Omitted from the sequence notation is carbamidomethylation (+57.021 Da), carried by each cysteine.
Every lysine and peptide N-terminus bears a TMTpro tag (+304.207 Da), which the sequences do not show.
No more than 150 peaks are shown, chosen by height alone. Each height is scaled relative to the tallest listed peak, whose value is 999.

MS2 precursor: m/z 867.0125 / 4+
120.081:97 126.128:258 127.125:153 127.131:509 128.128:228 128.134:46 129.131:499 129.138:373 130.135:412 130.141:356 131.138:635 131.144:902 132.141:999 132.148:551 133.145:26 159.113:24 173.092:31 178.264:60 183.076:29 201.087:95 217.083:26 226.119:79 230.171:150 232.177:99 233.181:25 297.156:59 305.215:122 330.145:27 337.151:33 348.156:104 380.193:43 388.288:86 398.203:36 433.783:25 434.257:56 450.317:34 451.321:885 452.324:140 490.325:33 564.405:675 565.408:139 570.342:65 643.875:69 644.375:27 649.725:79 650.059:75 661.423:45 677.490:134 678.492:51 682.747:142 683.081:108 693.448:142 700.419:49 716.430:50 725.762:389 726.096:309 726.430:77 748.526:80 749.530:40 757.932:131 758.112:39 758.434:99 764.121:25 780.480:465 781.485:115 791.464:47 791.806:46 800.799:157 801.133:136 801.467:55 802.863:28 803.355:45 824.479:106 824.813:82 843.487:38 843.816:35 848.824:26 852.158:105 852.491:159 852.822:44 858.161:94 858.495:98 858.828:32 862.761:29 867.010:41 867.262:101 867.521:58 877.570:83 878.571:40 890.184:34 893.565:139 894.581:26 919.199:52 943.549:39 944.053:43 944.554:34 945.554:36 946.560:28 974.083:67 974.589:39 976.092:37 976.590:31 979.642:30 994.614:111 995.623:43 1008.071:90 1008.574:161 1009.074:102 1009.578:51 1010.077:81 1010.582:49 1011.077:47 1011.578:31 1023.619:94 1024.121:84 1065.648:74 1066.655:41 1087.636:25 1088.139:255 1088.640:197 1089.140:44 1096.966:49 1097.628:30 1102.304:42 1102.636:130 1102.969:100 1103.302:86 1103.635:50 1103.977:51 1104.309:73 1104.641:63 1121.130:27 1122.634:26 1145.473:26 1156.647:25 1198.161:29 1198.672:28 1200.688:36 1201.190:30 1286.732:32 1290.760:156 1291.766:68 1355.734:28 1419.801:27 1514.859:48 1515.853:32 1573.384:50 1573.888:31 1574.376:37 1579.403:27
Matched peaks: 132.14 [reporter ion] | 131.14 [reporter ion] | 451.32 [y(1)+] | 564.41 [y(2)+] | 131.14 [reporter ion] | 132.15 [reporter ion] | 127.13 [reporter ion] | 129.13 [reporter ion] | 780.48 [y(4)+] | 130.14 [reporter ion] | 725.76 [b(10)+++] | 129.14 [reporter ion] | 130.14 [reporter ion] | 726.10 [b(10)+++ iso1] | 126.13 [reporter ion] | 1088.14 [b(10)++] | 128.13 [reporter ion] | 1088.64 [b(10)++ iso1] | 800.80 [b(12)+++] | 1290.76 [y(9)+] | 127.13 [reporter ion] | 682.75 [b(9)+++] | 693.45 [y(3)+] | 452.32 [y(1)+ iso1] | 893.57 [y(5)+] | 565.41 [y(2)+ iso1] | 801.13 [b(12)+++ iso1] | 757.93 [b(7)++] | 305.22 [tag ion] | 781.49 [y(4)+ iso1] | 994.61 [y(6)+] | 683.08 [b(9)+++ iso1] | 824.48 [b(13)+++] | 867.26 [precursor++++ iso1] | 758.43 [b(7)++ iso1] | 858.50 [b(14)+++ iso1] | 120.08 [imm F] | 1023.62 [b(9)++] | 858.16 [b(14)+++] | 1024.12 [b(9)++ iso1] | 824.81 [b(13)+++ iso1] | 649.73 [b(8)+++] | 226.12 [int PQ] | 726.43 [b(10)+++ iso2] | 650.06 [b(8)+++ iso1] | 1065.65 [y(7)+] | 643.88 [b(5)++] | 1291.77 [y(9)+ iso1] | 974.08 [b(8)++] | 570.34 [b(4)++] | 297.16 [int PQA] | 434.26 [b(1)+] | 801.47 [b(12)+++ iso2] | 700.42 [b(6)++] | 1514.86 [b(7)+] | 128.13 [reporter ion] | 661.42 [int LDK] | 1089.14 [b(10)++ iso2] | 995.62 [y(6)+ iso1] | 1066.66 [y(7)+ iso1] | 867.01 [precursor++++] | 974.59 [b(8)++ iso1] | 758.11 [b(11)+++] | 976.09 [y(12)++] | 1200.69 [b(12)++] | 398.20 [int PQAT] | 490.33 [b(3)++] | 858.83 [b(14)+++ iso2] | 1515.85 [b(7)+ iso1] | 976.59 [y(12)++ iso1] | 173.09 [int AT] | 979.64 [b(3)+] | 1201.19 [b(12)++ iso1] | 862.76 [precursor-NH3++++] | 1419.80 [y(10)+] | 644.38 [b(5)++ iso1] | 133.15 [reporter ion] | 217.08 [int SE] | 433.78 [b(2)++]
Matches: {"EKLCFLDKVEPQATISEIK": "very high, 99%"}
Mods: only the fixed ones
Precursor error: +3.0 ppm
Explained intensity: 77%
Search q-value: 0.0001
From protein: Very-long-chain enoyl-CoA reductase (Tecr, Q9CY27)
Organism: Mus musculus
Observed mass: 3464.021 Da
Order taken from the database: none

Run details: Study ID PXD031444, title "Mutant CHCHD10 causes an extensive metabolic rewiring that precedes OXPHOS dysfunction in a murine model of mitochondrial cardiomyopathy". The sample originates from Mus musculus. Sample conditions: material: heart. Proteolysis was carried out with trypsin. These are HCD spectra acquired on Orbitrap Fusion Lumos.